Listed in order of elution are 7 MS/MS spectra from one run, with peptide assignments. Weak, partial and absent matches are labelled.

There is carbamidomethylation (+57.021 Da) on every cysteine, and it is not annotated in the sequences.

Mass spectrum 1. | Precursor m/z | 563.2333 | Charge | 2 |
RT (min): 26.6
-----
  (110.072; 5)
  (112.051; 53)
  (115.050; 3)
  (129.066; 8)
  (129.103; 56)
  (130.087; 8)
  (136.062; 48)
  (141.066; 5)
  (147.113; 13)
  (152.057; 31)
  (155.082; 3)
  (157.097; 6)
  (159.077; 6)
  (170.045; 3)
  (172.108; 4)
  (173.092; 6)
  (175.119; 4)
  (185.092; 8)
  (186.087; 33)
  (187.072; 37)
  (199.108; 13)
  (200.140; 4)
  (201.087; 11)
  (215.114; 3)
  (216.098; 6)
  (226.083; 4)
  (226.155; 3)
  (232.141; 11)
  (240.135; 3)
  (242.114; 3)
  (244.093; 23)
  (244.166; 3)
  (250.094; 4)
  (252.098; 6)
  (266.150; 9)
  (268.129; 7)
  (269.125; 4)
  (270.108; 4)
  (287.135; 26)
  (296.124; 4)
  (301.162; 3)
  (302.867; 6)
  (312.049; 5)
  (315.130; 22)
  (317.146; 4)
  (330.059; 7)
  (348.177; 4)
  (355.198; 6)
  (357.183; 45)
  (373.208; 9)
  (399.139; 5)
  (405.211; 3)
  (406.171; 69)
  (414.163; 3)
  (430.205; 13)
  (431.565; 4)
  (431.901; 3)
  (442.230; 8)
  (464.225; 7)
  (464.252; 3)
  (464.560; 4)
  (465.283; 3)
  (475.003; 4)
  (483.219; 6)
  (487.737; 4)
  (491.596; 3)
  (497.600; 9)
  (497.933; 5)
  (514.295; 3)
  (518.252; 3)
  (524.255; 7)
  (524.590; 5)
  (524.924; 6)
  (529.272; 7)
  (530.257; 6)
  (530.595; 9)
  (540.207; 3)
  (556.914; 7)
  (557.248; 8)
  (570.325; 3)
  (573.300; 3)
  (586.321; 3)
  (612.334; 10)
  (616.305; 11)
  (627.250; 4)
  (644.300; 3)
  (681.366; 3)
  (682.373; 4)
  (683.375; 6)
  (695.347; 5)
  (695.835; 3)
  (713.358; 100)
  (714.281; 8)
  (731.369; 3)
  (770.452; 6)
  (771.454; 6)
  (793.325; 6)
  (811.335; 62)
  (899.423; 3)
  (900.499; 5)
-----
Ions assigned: no ion series assigned
Suggested sequence: no peptide assigned

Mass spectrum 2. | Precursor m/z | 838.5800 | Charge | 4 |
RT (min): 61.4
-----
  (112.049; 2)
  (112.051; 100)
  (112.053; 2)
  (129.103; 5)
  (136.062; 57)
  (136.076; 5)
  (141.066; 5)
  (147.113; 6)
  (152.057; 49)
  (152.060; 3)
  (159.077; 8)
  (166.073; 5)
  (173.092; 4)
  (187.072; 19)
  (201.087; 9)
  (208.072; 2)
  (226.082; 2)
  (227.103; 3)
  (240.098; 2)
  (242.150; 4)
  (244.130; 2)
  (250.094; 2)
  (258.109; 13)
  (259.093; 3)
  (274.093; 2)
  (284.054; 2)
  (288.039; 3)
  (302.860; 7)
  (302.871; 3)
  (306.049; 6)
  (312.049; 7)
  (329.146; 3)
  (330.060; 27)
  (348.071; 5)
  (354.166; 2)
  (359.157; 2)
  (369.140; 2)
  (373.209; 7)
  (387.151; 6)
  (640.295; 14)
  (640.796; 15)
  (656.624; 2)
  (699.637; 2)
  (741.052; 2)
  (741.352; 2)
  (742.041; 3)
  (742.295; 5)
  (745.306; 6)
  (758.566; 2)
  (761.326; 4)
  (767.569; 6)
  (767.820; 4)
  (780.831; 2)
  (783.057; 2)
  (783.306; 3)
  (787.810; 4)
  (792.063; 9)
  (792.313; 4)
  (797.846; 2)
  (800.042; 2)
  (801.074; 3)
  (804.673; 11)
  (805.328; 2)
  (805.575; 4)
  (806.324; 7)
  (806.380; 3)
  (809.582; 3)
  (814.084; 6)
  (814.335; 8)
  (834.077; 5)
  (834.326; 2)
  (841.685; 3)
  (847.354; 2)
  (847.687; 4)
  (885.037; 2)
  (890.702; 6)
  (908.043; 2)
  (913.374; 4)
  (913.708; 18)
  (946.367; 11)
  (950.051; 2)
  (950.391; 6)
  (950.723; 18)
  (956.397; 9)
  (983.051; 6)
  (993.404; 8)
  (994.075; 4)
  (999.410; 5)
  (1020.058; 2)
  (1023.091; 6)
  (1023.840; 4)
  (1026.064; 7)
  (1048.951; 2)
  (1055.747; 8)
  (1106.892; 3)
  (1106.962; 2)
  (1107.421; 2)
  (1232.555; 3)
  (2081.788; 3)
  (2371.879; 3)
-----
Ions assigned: no ion series assigned
Suggested sequence: no confident match

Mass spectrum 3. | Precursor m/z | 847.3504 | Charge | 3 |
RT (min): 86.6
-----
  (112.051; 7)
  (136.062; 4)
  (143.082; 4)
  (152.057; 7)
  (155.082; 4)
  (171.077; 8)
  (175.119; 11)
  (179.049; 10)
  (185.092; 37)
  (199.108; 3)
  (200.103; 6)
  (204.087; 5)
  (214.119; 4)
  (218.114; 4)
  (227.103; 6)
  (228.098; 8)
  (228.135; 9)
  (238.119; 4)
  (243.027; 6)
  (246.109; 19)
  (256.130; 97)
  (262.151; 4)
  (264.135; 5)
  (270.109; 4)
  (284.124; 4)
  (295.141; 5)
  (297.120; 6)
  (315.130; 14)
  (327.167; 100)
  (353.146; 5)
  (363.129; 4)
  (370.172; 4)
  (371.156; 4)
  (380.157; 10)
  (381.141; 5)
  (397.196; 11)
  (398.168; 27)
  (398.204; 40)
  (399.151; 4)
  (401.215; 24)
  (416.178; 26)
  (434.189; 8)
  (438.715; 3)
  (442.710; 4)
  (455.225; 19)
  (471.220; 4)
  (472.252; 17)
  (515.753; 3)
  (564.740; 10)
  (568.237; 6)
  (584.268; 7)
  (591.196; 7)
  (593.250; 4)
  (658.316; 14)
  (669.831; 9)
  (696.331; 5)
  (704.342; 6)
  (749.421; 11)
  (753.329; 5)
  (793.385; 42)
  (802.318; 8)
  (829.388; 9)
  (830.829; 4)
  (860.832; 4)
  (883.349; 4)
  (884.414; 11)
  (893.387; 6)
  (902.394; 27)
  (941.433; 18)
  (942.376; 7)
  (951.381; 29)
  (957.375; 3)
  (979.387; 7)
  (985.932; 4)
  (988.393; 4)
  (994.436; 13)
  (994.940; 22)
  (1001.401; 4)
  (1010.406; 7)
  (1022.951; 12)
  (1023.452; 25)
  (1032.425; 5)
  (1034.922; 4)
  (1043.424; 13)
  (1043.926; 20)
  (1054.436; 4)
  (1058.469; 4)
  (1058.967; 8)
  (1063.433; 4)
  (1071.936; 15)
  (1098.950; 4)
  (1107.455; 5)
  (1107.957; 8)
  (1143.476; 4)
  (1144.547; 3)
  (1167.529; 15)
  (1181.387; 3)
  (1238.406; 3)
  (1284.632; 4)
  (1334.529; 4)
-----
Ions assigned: no ion series assigned
Suggested sequence: unidentified

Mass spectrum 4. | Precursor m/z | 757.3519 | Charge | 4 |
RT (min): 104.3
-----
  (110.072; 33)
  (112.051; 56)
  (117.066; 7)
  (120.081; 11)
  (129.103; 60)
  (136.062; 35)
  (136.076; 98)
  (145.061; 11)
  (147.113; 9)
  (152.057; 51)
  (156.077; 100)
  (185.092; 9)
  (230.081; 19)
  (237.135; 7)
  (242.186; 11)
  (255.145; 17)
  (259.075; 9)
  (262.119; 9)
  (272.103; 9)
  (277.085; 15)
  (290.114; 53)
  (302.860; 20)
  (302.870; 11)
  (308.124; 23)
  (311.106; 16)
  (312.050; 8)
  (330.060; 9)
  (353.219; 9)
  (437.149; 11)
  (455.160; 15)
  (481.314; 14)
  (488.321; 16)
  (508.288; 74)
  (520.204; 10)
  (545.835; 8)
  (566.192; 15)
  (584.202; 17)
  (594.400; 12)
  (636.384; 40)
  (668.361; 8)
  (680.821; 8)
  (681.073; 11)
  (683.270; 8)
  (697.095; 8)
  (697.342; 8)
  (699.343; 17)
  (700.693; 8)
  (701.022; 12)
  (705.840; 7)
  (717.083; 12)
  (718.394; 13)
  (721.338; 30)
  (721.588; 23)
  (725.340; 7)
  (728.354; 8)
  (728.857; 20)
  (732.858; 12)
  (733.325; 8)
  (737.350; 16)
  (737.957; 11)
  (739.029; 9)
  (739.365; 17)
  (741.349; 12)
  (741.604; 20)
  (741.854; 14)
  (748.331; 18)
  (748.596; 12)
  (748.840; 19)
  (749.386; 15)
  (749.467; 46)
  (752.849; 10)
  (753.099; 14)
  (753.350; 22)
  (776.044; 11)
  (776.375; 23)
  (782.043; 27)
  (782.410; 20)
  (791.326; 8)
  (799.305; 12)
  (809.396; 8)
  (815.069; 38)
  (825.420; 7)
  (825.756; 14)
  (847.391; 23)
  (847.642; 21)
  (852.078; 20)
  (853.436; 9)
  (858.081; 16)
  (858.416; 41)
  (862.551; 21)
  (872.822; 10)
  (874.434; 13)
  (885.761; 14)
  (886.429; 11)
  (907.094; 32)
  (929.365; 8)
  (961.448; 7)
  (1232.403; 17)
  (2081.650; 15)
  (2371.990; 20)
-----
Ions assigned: no ion series assigned
Suggested sequence: no reliable match

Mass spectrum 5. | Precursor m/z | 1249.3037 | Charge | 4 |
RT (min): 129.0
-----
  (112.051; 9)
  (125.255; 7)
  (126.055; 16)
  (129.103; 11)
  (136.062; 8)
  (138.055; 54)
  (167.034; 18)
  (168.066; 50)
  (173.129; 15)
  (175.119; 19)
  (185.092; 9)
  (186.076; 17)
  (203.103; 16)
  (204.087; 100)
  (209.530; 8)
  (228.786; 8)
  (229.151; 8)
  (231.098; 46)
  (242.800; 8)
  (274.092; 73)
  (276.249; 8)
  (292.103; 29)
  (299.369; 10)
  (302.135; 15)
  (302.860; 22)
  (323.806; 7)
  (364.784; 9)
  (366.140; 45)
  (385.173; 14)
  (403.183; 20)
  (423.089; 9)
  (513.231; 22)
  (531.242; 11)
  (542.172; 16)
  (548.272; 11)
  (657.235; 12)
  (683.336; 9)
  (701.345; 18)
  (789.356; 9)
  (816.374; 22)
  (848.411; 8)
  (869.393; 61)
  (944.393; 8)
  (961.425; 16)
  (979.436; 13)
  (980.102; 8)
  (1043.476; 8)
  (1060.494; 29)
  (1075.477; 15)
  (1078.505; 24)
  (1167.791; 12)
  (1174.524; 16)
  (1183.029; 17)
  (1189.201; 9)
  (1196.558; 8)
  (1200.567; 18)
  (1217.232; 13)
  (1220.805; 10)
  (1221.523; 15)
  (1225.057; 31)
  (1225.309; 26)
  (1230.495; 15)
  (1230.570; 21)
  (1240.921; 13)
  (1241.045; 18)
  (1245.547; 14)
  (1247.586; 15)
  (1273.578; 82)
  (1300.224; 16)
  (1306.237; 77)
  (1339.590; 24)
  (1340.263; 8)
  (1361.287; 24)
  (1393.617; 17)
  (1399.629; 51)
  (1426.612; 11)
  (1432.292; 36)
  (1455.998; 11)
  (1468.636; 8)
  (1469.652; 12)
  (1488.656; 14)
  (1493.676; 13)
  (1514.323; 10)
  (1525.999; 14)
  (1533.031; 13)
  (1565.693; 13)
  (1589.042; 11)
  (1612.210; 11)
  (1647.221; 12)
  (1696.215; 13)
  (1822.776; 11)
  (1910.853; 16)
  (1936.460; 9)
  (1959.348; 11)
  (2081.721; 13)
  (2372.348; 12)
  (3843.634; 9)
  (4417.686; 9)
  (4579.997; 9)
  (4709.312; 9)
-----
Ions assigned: no ion series assigned
Suggested sequence: no peptide assigned

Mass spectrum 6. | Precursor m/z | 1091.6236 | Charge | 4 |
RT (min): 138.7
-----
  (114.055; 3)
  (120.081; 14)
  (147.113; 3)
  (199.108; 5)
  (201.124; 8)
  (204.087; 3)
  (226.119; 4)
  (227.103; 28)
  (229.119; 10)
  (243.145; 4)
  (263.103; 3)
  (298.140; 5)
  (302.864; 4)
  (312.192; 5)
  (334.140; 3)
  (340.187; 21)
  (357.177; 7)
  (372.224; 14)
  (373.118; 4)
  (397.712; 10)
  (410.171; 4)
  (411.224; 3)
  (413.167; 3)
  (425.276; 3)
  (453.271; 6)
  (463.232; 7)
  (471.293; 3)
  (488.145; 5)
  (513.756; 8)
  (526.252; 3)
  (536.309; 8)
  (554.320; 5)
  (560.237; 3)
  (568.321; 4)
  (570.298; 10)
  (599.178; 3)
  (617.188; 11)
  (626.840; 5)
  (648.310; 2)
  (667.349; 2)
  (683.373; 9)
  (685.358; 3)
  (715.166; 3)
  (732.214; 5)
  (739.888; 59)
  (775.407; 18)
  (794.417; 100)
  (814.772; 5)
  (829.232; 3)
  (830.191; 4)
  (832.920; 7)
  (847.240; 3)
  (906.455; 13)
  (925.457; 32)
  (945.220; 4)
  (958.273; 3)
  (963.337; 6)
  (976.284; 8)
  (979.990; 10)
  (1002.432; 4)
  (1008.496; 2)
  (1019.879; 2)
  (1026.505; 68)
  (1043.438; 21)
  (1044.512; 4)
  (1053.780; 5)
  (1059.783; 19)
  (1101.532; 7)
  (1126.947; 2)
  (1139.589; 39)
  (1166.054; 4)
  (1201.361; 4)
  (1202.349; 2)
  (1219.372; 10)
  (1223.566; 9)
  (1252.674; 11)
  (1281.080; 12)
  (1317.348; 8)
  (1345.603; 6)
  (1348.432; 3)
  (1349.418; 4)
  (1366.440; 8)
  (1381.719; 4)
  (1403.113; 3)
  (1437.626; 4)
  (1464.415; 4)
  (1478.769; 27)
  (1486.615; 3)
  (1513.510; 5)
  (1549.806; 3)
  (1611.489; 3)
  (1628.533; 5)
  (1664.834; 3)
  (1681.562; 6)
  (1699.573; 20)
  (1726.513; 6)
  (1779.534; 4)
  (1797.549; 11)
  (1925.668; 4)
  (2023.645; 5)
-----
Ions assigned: no ion series assigned
Suggested sequence: unassigned

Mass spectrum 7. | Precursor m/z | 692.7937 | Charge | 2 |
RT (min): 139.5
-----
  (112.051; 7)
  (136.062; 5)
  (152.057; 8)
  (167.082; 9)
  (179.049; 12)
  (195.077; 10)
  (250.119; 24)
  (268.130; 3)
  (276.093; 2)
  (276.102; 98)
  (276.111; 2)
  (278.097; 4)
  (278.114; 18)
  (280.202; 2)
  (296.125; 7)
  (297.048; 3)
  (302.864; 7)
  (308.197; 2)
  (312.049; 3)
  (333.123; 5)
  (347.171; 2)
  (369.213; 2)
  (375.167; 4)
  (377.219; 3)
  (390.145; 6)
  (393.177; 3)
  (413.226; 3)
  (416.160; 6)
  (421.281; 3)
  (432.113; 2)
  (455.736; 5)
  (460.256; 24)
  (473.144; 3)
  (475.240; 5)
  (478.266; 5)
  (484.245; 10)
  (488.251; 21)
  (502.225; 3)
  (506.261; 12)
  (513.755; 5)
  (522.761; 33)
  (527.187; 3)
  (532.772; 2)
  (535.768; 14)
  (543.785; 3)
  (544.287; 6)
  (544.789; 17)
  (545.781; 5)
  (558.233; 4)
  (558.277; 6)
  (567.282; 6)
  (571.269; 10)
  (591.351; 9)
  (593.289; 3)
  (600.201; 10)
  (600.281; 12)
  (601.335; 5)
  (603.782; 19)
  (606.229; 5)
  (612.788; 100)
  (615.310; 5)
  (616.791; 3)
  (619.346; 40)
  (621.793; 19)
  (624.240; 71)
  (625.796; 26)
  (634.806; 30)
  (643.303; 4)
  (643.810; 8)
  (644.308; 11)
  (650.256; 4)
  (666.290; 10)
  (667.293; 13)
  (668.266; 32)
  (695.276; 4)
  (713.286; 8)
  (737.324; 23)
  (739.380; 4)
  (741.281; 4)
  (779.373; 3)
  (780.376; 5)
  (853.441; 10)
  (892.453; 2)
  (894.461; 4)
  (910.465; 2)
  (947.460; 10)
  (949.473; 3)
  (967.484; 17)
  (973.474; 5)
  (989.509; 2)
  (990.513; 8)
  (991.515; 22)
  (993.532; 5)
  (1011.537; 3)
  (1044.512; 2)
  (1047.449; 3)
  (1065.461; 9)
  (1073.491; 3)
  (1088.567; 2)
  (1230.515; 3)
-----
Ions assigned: no ion series assigned
Suggested sequence: unassigned

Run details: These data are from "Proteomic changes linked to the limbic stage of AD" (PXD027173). The sample was taken from Homo sapiens. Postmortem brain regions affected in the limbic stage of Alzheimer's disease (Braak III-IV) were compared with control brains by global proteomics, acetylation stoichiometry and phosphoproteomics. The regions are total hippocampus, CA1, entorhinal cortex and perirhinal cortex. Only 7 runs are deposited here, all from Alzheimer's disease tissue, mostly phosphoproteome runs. Recorded for this sample: material: brain tissue, entorhinal cortex; clinical group: Alzheimer's disease (Braak stage III-IV); extract: Fe(III)-IMAC phosphopeptide enrichment. The peptides result from digestion with trypsin. Instrument and fragmentation method: Q Exactive HF, HCD.